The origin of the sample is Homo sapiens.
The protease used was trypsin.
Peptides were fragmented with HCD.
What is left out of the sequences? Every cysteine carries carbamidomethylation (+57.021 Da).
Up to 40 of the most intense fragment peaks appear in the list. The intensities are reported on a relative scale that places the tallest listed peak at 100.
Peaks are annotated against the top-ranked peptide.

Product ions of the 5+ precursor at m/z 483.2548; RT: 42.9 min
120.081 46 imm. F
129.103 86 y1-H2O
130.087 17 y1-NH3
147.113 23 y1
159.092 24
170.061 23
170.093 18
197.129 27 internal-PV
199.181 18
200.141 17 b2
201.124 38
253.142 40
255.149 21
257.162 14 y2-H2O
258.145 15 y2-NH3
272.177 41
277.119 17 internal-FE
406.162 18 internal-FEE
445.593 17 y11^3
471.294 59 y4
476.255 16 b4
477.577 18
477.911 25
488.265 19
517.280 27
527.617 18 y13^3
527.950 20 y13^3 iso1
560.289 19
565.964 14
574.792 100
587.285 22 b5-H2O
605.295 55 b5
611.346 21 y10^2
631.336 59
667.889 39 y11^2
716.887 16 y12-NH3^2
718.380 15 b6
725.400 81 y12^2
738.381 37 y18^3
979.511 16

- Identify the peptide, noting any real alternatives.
  - AKFEELNMDLFRSTMKPVQK [99%]